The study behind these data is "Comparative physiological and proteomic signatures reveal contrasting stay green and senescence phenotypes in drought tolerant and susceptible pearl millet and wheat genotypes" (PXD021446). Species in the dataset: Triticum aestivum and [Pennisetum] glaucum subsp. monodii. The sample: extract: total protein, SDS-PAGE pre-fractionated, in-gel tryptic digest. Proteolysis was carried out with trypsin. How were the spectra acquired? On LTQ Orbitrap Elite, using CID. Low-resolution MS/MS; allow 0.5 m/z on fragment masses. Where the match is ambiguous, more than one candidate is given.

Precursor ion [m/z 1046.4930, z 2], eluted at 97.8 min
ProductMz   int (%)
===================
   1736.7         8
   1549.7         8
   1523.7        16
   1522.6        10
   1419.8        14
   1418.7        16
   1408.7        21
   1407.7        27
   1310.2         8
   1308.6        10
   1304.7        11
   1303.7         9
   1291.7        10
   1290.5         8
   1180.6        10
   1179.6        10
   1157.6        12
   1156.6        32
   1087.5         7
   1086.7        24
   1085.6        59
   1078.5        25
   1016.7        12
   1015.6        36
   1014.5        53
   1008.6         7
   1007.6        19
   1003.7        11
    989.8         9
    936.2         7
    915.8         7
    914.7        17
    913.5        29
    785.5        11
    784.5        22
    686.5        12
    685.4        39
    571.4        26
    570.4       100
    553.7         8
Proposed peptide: VEQWMDFAATEVDPNIAR
Match confidence: high, 99%
Next best: none
Elemental formula: C92H138N24O30S | Calculated monoisotopic mass: 2090.9731 Da | Error: -0.8 ppm | Bond coverage: 10 of 17 | Order taken from the database: V1-W4, P14-R18
Matched peaks:
570.4 → y_5
685.4 → y_6 +D
784.5 → y_7 +V
913.5 → y_8 +E
1014.5 → y_9 +T
1085.6 → y_10 +A
1156.6 → y_11 +A
1303.7 → y_12 +F
1418.7 → y_13 +D
1549.7 → y_14 +M
1007.6 → b_8
1078.5 → b_9 +A
1179.6 → b_10 +T
1308.6 → b_11 +E
1407.7 → b_12 +V
1522.6 → b_13 +D
1291.7 → b_11-NH3
571.4 → y_5 M+1
686.5 → y_6 M+1
785.5 → y_7 M+1
914.7 → y_8 M+1
1008.6 → b_8 M+1
1015.6 → y_9 M+1
1086.7 → y_10 M+1
1157.6 → y_11 M+1
1408.7 → b_12 M+1
1419.8 → y_13 M+1